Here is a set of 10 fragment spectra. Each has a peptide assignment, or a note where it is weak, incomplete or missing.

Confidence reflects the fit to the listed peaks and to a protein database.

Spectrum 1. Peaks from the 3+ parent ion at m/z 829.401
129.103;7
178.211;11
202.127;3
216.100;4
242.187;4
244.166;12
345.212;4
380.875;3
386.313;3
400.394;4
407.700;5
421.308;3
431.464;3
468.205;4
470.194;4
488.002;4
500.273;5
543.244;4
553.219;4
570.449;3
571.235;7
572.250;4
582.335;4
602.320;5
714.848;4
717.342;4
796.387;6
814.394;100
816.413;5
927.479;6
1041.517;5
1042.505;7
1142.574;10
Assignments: 244.17: y(2) +PK | 345.21: y(3) +T | 602.32: y(6) +GEA | 717.34: y(7) +D | 814.39: y(8) +P | 407.70: y(8)++ | 1041.52: y(10) +NI | 1142.57: y(11) +T | 242.19: b(2) +LK | 500.27: b(4) +EE | 927.48: b(9) | 1042.51: b(10) +D | 129.10: y(1)-H2O | 796.39: y(8)-H2O | 216.10: internal-TN | 543.24: internal-PSTAAD | 571.24: internal-PDGEAT
Peptide candidates:
1) LKEEPSTAADSTNTNIPDGEATPK (fairly high, 90%)
Explained intensity: 75%; Cleavages seen: 11 of 23

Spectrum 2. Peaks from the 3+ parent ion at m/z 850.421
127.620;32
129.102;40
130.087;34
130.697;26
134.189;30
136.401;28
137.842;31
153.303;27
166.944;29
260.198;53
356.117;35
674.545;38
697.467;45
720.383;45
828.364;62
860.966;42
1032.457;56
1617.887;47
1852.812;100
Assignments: 260.20: y(2) +LK | 697.47: y(7) | 1852.81: b(17) | 1032.46: b(20)++ +PGG | 129.10: y(1)-H2O | 130.09: y(1)-NH3
Peptide candidates:
1) (+42.01)-AEEDDNLHRLEGTSGDAPGGLILK (low, 60%)

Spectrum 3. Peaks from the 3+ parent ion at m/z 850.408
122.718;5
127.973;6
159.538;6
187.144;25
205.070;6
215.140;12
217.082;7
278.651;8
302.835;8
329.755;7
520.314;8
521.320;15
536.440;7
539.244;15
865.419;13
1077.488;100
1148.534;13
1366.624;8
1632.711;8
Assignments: 865.42: y(9) | 1077.49: y(11) +PD | 539.24: y(11)++ | 1148.53: y(12) +A | 1366.62: y(14) +SM | 215.14: b(2) +TL | 187.14: a(2) | 217.08: internal-TD
Peptide candidates:
1) TLSPAAIEAEVTSMAPDAGGSTDVMK (low, 60%)

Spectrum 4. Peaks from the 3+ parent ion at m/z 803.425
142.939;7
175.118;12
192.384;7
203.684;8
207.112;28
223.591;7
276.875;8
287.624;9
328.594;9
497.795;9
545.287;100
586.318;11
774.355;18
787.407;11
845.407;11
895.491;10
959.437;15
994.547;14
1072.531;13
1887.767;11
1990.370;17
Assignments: 175.12: y(1) +R | 545.29: y(4) +PC(+57.02)I | 774.36: y(7) +GGD | 845.41: y(8) +A | 959.44: y(9) +N | 1072.53: y(10) +L | 895.49: b(9) | 994.55: b(10) +V
Peptide candidates:
1) AAIAEKPDVVTQILNAGGDPC(+57.02)IR (fairly high, 90%)
Explained intensity: 58%; Cleavages seen: 8 of 22

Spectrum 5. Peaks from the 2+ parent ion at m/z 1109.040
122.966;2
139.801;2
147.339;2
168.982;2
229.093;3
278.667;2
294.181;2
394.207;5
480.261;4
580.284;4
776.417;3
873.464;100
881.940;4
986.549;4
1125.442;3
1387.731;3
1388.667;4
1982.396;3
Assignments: 294.18: y(2) +FK | 480.26: y(3) +W | 776.42: y(6) +PAQ | 873.46: y(7) +P | 986.55: y(8) +L | 229.09: b(3) +GGN | 394.21: internal-PPAQ
Peptide candidates:
1) GGNLGGPGGYNGETLPPAQWFK (fairly high, 90%)
Explained intensity: 81%; Cleavages seen: 6 of 21

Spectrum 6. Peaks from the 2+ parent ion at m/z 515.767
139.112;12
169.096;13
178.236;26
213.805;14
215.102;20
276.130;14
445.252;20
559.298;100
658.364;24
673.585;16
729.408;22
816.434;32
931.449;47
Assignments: 445.25: y(4) | 559.30: y(5) +N | 658.36: y(6) +V | 729.41: y(7) +A | 816.43: y(8) +S | 931.45: y(9) +D | 215.10: b(2) +VD
Peptide candidates:
1) VDSAVNAAQR (high, 99%)
Explained intensity: 74%; Cleavages seen: 6 of 9

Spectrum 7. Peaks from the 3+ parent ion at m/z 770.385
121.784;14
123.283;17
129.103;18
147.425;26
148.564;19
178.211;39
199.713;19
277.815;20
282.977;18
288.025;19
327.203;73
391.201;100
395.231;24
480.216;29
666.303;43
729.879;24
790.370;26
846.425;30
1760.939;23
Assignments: 391.20: y(3) +PM(+15.99)K | 846.43: y(7) | 480.22: b(4) | 666.30: b(5) +W | 129.10: y(1)-H2O | 327.20: y(3)-CH4SO
Peptide candidates:
1) ENVHWWGKPVTEDIVQPM(+15.99)K (low, 60%)

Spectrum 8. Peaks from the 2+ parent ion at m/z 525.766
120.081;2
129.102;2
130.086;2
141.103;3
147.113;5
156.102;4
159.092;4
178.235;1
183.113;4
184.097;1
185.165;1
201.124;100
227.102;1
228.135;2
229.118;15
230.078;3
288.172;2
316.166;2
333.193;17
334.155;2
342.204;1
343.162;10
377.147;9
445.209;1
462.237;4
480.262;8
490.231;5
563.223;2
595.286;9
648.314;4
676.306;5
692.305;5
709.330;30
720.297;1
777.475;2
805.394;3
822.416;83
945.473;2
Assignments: 147.11: y(1) +K | 333.19: y(2) +W | 480.26: y(3) +F | 595.29: y(4) +D | 709.33: y(5) +N | 822.42: y(6) +L | 229.12: b(2) +DI | 342.20: b(3) +L | 129.10: y(1)-H2O | 130.09: y(1)-NH3 | 316.17: y(2)-NH3 | 692.31: y(5)-NH3 | 805.39: y(6)-NH3 | 201.12: a(2) | 228.14: internal-LN | 230.08: internal-ND | 334.16: internal-FW | 343.16: internal-LND | 377.15: internal-NDF | 490.23: internal-LNDF | 563.22: internal-NDFW | 120.08: Imm-F | 159.09: Imm-W
Peptide candidates:
1) DILNDFWK (high, 99%)
Explained intensity: 90%; Cleavages seen: 6 of 7

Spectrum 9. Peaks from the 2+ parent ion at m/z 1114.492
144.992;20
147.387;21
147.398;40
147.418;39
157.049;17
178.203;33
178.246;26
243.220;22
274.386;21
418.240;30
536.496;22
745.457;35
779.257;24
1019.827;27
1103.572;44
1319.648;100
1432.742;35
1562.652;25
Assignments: 418.24: y(4) | 745.46: y(7) +TLI | 1103.57: y(10) +NED | 1319.65: y(12) +SE | 1432.74: y(13) +I
Peptide candidates:
1) C(+57.02)SFNDGDISENEDTLITAAR (fairly high, 90%)
Explained intensity: 42%; Cleavages seen: 5 of 19

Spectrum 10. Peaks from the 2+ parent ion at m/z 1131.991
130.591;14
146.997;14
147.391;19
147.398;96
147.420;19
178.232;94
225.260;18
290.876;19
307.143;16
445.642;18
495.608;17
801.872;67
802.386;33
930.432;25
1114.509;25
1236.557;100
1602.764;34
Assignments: 307.14: y(2) +C(+57.02)K | 1236.56: y(11) | 1602.76: y(15) | 801.87: y(15)++
Peptide candidates:
1) SGEEEEPPATPGPDSYEAIC(+57.02)K (low, 60%)

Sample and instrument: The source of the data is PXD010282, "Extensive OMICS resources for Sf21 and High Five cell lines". The study covers Spodoptera frugiperda and Trichoplusia ni. The digesting enzyme was trypsin. Fragments with a clear isotope pattern were recalculated as singly charged ions.